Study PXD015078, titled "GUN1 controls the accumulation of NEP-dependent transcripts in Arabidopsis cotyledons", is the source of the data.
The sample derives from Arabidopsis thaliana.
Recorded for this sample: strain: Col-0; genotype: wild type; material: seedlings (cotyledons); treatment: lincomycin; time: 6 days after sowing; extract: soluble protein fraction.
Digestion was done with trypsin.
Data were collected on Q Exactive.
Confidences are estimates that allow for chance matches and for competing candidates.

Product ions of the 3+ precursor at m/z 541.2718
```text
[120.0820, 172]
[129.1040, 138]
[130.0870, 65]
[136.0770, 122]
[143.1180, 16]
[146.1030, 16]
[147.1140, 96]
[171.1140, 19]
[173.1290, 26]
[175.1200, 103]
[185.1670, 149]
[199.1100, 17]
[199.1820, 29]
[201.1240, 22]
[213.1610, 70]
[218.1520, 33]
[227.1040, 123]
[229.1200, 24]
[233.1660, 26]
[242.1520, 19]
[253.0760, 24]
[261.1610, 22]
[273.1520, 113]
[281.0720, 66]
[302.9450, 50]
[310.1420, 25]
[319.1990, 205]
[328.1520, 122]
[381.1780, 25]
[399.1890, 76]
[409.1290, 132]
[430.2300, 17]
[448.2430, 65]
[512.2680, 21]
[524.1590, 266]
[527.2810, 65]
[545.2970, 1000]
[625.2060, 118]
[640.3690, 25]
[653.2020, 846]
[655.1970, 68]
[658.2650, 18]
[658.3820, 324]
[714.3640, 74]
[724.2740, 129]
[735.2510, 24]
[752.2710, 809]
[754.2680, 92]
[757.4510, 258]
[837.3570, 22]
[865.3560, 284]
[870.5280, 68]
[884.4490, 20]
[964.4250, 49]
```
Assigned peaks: y1 +K at 147.1140, y2 +A at 218.1520, y3 +T at 319.1990, y4 +E at 448.2430, y5 +P at 545.2970, y5^2 at 273.1520, y6 +L at 658.3820, y7 +V at 757.4510, y8 +L at 870.5280, b2 +C[Pyro-carbamidomethyl]H at 281.0720, b3 +Q at 409.1290, b4 +D at 524.1590, b5 +E at 653.2020, b6 +V at 752.2710, b7 +L at 865.3560, b8 +V at 964.4250, y1-H2O at 129.1040, y1-NH3 at 130.0870, y2-NH3 at 201.1240, y4-H2O at 430.2300, y5-H2O at 527.2810, y6-H2O at 640.3690, b6-NH3 at 735.2510, a2 at 253.0760, a5 at 625.2060, a6 at 724.2740, a7 at 837.3570, internal VL-CO at 185.1670, internal PE-CO at 199.1100, internal VL at 213.1610, internal PE at 227.1040, internal EV at 229.1200, internal PET-H2O at 310.1420, internal PET at 328.1520, internal PETA at 399.1890
Matches:
* C[Pyro-carbamidomethyl]HQDEVLVLPETAK 75%
Precursor neutral mass: 1620.794 Da